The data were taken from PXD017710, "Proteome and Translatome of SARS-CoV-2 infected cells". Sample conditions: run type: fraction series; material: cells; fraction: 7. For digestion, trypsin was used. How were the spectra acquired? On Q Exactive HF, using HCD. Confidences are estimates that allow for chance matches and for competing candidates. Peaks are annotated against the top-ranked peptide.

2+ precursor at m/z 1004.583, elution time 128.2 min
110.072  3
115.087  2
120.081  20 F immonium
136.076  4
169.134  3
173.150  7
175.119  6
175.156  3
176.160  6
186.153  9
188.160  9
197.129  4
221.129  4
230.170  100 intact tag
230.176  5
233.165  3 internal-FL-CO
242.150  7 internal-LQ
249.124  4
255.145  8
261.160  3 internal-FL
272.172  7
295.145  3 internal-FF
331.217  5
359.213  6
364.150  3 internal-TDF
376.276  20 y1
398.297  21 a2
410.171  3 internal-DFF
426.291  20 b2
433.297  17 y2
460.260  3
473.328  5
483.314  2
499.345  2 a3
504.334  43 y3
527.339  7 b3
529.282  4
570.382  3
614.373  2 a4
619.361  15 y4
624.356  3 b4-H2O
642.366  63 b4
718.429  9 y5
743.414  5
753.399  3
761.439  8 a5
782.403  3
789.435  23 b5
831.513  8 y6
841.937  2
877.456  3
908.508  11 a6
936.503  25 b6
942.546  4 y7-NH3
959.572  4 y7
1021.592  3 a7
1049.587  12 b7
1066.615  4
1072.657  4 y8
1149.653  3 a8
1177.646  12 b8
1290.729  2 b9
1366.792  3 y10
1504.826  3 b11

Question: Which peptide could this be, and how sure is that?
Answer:
#1 [TMT6plex]-PVTDFFLQLVDAGK[TMT6plex], probability 0.99

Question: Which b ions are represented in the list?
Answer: b2, b3, b4, b5, b6, b7, b8, b9 and b11.

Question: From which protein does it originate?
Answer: Leucine-rich PPR motif-containing protein, mitochondrial (LRPPRC, P42704), residues 1253 to 1266.

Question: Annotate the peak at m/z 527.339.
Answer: The signal at m/z 527.339 corresponds to b3, namely the first 3 residues (PVT), charge 1+.